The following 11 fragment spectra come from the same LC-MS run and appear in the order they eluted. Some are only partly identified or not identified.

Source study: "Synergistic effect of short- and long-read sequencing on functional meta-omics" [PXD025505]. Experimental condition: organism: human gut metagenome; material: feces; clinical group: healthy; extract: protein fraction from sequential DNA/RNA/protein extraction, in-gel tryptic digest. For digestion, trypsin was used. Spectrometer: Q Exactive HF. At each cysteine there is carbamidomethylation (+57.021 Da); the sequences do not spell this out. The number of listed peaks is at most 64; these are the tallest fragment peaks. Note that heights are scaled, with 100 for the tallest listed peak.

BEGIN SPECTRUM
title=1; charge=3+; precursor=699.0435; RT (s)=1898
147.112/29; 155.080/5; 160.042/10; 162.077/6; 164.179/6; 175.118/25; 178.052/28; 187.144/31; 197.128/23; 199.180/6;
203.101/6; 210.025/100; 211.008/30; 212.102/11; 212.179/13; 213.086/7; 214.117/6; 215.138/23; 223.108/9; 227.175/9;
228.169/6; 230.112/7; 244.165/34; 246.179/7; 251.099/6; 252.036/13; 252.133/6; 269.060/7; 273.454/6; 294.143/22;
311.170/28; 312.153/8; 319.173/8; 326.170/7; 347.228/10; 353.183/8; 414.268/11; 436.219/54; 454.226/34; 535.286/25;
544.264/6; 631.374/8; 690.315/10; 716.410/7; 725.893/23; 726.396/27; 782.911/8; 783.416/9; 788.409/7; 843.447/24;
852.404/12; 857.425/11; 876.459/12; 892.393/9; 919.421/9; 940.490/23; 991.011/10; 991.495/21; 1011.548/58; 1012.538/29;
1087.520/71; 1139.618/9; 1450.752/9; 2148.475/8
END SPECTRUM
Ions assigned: {"147.112": "y1", "631.374": "y5", "843.447": "y7", "1011.548": "y9", "725.893": "y13^2+", "782.911": "y14^2+", "940.490": "y17^2+", "991.011": "y18^2+", "215.138": "b2", "197.128": "b2-18", "326.170": "b3-18", "187.144": "a2", "311.170": "internal VNP", "312.153": "internal PDV", "726.396": "y13^2+ M+1", "783.416": "y14^2+ M+1"}
Best candidate: LTESVNPDVKPAPDNIKEK via the M+1 peak
ID confidence: 90%
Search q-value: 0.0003

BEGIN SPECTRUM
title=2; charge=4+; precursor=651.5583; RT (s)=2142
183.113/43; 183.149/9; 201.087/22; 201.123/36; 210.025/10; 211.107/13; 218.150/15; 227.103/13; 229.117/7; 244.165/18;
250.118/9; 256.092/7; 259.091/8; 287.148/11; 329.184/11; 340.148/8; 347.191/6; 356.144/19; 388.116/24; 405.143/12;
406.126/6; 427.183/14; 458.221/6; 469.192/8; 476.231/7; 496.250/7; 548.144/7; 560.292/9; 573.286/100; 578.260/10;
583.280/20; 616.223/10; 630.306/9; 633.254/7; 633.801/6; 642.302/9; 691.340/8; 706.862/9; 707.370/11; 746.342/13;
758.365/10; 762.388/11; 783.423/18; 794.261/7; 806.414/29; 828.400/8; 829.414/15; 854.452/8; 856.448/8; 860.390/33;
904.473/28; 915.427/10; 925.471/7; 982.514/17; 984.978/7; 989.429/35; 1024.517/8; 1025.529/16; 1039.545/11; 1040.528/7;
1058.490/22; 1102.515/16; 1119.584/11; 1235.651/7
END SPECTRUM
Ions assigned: {"218.150": "y2", "347.191": "y3", "476.231": "y4", "573.286": "y5", "287.148": "y5^2+", "783.423": "y7", "854.452": "y8", "982.514": "y10", "1119.584": "y11", "560.292": "y11^2+", "706.862": "y14^2+", "806.414": "y16^2+", "904.473": "y18^2+", "229.117": "b2", "794.261": "b6", "329.184": "y3-18", "458.221": "y4-18", "762.388": "y15-17^2+", "211.107": "b2-18", "340.148": "b3-18", "469.192": "b4-18", "616.223": "b5-18", "201.123": "a2", "201.087": "internal EA", "227.103": "internal PE", "259.091": "internal EE", "356.144": "internal PEE", "388.116": "internal EEM[Oxidation]-18", "406.126": "internal EEM[Oxidation]", "427.183": "internal PEEA", "707.370": "y14^2+ M+1"}
Best candidate: EVEEM[Oxidation]CPVAQGVHHGAAPIPEEAK via the M+2 peak
ID confidence: 99%
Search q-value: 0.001

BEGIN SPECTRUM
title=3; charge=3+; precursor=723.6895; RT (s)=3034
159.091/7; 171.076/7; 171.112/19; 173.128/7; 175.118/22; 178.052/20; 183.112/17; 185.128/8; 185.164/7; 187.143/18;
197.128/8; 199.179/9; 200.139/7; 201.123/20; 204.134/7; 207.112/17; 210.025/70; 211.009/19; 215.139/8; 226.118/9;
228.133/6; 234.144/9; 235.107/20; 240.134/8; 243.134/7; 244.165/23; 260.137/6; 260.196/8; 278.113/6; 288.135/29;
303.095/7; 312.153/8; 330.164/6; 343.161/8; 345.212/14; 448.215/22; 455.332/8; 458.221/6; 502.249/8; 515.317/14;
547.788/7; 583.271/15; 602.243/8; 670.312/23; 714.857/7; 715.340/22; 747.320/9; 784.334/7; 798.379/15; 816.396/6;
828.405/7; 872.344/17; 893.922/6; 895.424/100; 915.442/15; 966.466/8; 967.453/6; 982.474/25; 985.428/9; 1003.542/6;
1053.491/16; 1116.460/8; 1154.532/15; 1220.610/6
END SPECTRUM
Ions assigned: {"175.118": "y1", "670.312": "y6", "798.379": "y7", "895.424": "y8", "448.215": "y8^2+", "966.466": "y9", "1053.491": "y10", "1154.532": "y11", "602.243": "b5", "828.405": "b7", "915.442": "b8", "458.221": "b8^2+", "171.076": "b3-18^2+"}
Best candidate: DDKDQIISVTSAPQSGYSTR via the M+1 peak
ID confidence: 99%
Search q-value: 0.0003

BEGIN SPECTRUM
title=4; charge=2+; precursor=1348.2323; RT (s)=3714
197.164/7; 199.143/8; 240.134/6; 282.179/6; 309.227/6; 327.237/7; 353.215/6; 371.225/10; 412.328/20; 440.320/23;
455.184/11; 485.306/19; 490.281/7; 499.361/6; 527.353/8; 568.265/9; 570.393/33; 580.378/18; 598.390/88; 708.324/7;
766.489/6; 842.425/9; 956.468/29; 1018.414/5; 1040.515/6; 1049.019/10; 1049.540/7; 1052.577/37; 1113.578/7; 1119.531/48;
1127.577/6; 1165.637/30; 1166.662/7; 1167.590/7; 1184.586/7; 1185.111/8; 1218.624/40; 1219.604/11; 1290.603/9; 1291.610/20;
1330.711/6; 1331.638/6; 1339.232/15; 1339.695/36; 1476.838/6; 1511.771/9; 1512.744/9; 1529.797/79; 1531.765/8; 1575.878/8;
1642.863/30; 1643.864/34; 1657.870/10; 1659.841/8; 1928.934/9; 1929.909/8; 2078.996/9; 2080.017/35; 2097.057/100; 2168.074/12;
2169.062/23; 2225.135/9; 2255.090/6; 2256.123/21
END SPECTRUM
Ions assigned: {"490.281": "y4", "842.425": "y7", "956.468": "y8", "1119.531": "y9", "1218.624": "y10", "1529.797": "y13", "1642.863": "y14", "1928.934": "y17", "2097.057": "y19", "1049.019": "y19^2+", "2168.074": "y20", "2255.090": "y21", "1184.586": "y22^2+", "327.237": "b3", "440.320": "b4", "527.353": "b5", "598.390": "b6", "766.489": "b8", "1052.577": "b11", "1165.637": "b12", "1476.838": "b15", "1575.878": "b16", "1167.590": "b22^2+", "1511.771": "y13-18", "1512.744": "y13-17", "2078.996": "y19-18", "2080.017": "y19-17", "1040.515": "y19-17^2+", "309.227": "b3-18", "580.378": "b6-18", "570.393": "a6", "1339.232": "precursor-17^2+", "199.143": "internal VV", "240.134": "internal APA", "371.225": "internal VISA", "455.184": "internal PAGND", "568.265": "internal PAGNDL", "1643.864": "y14 M+1", "2169.062": "y20 M+1"}
Best candidate: KVVISAPAGNDLPTIVYNTNHETLK via the M+1 peak
ID confidence: 99%
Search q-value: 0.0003

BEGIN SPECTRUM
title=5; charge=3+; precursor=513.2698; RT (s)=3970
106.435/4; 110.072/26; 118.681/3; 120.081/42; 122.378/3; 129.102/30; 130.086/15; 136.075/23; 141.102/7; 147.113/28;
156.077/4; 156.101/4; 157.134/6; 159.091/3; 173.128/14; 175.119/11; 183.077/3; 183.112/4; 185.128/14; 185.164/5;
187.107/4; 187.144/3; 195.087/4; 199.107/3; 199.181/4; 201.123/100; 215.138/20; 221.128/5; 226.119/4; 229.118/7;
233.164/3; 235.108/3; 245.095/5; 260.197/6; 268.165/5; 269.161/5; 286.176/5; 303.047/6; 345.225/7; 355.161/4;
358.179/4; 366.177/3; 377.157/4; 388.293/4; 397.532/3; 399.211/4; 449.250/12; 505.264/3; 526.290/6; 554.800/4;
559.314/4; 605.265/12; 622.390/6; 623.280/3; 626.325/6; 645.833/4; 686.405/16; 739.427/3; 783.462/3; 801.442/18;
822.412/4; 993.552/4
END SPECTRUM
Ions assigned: {"147.113": "y1", "260.197": "y2", "187.144": "y3^2+", "686.405": "y6", "801.442": "y7", "526.290": "y9^2+", "554.800": "y10^2+", "229.118": "b2", "623.280": "b6", "129.102": "y1-18", "130.086": "y1-17", "286.176": "y5-18^2+", "449.250": "y8-17^2+", "645.833": "y12-18^2+", "605.265": "b6-18", "201.123": "a2", "195.087": "internal GH", "366.177": "internal HLD", "110.072": "imm(H)"}
Best candidate: DIEAGHLDPESLIK via the M+1 peak
ID confidence: 99%
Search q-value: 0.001

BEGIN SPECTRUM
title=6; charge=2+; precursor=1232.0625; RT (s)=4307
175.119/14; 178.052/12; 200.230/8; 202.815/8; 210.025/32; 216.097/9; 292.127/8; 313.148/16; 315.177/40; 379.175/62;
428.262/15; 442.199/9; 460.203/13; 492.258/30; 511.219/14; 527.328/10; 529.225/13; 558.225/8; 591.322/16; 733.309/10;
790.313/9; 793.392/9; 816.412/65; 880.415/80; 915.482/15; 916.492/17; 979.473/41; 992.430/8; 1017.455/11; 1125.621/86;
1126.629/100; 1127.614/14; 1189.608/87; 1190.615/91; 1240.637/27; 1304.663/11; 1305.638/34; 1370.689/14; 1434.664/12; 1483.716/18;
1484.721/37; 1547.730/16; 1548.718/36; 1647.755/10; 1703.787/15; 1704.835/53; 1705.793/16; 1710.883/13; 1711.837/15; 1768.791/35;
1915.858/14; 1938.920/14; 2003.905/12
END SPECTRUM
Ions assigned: {"175.119": "y1", "379.175": "y3", "492.258": "y4", "591.322": "y5", "793.392": "y7", "880.415": "y8", "979.473": "y9", "1189.608": "y11", "1304.663": "y12", "1548.718": "y14", "1768.791": "y16", "1915.858": "y17", "460.203": "b5", "315.177": "y3-64", "428.262": "y4-64", "527.328": "y5-64", "915.482": "y9-64", "1125.621": "y11-64", "1484.721": "y14-64", "313.148": "b4-18", "442.199": "b5-18", "529.225": "b6-18", "733.309": "b8-18", "292.127": "internal SFG", "916.492": "y9-64 M+1", "1126.629": "y11-64 M+1", "1190.615": "y11 M+1"}
Best candidate: AATSESFGYN[Deamidated]EDPIVSSDVIGM[Oxidation]R via the M+1 peak
ID confidence: 90%

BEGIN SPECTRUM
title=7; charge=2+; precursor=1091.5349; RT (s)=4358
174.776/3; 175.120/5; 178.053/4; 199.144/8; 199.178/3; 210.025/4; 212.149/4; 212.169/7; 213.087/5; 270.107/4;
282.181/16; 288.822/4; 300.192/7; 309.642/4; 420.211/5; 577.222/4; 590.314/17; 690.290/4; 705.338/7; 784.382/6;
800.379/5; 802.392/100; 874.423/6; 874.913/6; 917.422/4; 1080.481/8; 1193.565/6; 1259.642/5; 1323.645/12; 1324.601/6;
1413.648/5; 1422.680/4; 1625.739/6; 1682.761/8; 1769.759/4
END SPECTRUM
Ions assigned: {"420.211": "y4", "590.314": "y6", "705.338": "y7", "802.392": "y8", "917.422": "y9", "1080.481": "y10", "1193.565": "y11", "1413.648": "y13", "1625.739": "y15", "1682.761": "y16", "1769.759": "y17", "199.144": "b2", "300.192": "b3", "784.382": "y8-18", "282.181": "b3-18", "213.087": "internal PD", "270.107": "internal GPD"}
Best candidate: VVTISGPDGYIYDPN[Deamidated]GISGEK
ID confidence: 99%
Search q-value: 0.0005

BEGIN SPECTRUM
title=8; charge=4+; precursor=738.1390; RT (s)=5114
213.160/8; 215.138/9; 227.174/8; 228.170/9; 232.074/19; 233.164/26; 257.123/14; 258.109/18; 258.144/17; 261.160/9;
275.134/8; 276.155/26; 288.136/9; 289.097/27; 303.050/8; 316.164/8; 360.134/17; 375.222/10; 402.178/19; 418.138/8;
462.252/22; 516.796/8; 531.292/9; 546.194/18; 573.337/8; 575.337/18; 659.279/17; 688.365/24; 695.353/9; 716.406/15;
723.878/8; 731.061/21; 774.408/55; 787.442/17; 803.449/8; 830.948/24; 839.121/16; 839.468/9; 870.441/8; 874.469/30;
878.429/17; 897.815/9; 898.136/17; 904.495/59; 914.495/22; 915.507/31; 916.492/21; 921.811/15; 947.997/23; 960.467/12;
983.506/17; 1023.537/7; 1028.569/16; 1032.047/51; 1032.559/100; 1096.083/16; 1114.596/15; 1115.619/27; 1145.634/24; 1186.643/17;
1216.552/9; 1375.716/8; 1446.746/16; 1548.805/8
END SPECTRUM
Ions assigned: {"276.155": "y2", "375.222": "y3", "462.252": "y4", "575.337": "y5", "803.449": "y7", "904.495": "y8", "516.796": "y9^2+", "573.337": "y10^2+", "1375.716": "y12", "688.365": "y12^2+", "1446.746": "y13", "723.878": "y13^2+", "774.408": "y14^2+", "830.948": "y15^2+", "874.469": "y16^2+", "947.997": "y17^2+", "1032.047": "y19^2+", "1096.083": "y20^2+", "731.061": "y20^3+", "1145.634": "y21^2+", "897.815": "y24^3+", "258.109": "b3", "418.138": "b4", "546.194": "b5", "659.279": "b6", "983.506": "b9", "258.144": "y2-18", "1023.537": "y19-17^2+", "213.160": "internal IV", "215.138": "internal LT", "228.170": "internal VK", "232.074": "internal AC", "289.097": "internal CQ", "316.164": "internal PAF", "360.134": "internal ACQ", "402.178": "internal CQI"}
Best candidate: ADACQIVKPAFSLTADDIKTEVLSVEK via the M+1 peak
ID confidence: 99%
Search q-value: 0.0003

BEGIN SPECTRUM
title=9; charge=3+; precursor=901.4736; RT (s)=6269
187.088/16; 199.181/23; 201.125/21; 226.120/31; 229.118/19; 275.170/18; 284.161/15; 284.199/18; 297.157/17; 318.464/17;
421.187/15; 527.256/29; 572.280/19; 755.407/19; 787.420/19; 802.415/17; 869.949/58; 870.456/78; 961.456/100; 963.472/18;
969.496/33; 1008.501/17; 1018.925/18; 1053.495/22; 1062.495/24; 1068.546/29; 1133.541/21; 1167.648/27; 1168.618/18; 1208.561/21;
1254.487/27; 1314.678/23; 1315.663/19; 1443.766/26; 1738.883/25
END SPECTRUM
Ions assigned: {"275.170": "y2", "527.256": "y4", "969.496": "y8", "1167.648": "y10", "1738.883": "y17", "869.949": "y17^2+", "284.199": "b3", "187.088": "y3-17^2+", "199.181": "a2", "226.120": "internal APG", "297.157": "internal APGA", "421.187": "internal AWY", "870.456": "y17^2+ M+1"}
Best candidate: LLGTSAWYAPGAAGAFVVESILHDQK via the M+1 peak
ID confidence: 60%

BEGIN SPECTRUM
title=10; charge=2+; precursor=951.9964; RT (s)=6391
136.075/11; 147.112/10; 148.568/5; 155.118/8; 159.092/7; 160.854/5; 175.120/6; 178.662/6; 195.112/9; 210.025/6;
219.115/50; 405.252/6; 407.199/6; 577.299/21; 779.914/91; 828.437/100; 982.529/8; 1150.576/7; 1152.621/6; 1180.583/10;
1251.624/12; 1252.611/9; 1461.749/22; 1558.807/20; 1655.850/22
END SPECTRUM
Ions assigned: {"147.112": "y1", "407.199": "y3", "577.299": "y5", "1180.583": "y10", "1251.624": "y11", "1461.749": "y13", "1558.807": "y14", "779.914": "y14^2+", "1655.850": "y15", "828.437": "y15^2+", "219.115": "a2", "195.112": "internal PP"}
Best candidate: M[Oxidation]VPPPLAFEVLDAVMEK via the M+1 peak
ID confidence: 99%
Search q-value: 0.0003

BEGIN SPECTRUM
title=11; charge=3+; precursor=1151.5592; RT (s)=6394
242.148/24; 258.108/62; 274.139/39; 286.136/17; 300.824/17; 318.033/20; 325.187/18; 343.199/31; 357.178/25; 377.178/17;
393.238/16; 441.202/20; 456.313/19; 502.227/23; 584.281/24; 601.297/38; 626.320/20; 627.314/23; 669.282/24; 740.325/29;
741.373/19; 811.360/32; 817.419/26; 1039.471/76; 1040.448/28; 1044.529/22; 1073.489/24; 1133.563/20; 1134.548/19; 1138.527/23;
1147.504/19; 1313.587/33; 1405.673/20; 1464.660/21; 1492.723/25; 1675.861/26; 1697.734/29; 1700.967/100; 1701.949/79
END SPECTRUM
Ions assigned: {"669.282": "y5", "740.325": "y6", "811.360": "y7", "1039.471": "y9", "1138.527": "y10", "626.320": "y11^2+", "258.108": "b3", "242.148": "internal VAA"}
Best candidate: ADAIVAAITPGLKEDLCADCDLVVEAAFEDMK via the M+2 peak
ID confidence: 60%